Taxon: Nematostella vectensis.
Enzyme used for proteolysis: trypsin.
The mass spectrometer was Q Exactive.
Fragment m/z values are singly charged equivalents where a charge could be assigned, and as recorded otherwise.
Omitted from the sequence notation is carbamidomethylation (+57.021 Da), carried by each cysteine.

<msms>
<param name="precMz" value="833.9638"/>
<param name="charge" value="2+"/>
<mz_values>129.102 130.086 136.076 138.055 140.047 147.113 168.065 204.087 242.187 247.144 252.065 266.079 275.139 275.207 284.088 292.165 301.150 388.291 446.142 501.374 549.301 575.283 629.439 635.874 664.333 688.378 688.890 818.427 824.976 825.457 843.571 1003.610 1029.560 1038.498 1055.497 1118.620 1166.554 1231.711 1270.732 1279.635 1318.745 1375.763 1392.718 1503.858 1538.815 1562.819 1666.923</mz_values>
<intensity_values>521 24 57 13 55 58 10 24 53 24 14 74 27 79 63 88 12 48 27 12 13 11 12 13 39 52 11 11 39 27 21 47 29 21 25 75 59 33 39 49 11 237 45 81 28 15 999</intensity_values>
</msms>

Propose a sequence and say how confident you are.
YKGSIDCTIQILKK, probability 0.99

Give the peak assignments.
129.102 y1-H2O | 130.086 y1-NH3 | 136.076 immonium Y | 147.113 y1 | 275.139 b2-NH3 | 275.207 y2 | 292.165 b2 | 388.291 y3 | 501.374 y4 | 549.301 b5 | 629.439 y5 | 664.333 b6 | 688.378 y12++ | 825.457 precursor-NH3++ | 843.571 y7 | 1003.610 y8 | 1038.498 b9 | 1118.620 y9 | 1166.554 b10 | 1231.711 y10 | 1279.635 b11 | 1318.745 y11 | 1375.763 y12 | 1392.718 b12 | 1503.858 y13 | 1666.923 precursor

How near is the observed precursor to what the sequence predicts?
Computed m/z 833.9635, giving +0.4 ppm error.

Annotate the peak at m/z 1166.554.
m/z: 1166.554 | Ion: b10 | Description: the first 10 residues (YKGSIDCTIQ), charge 1+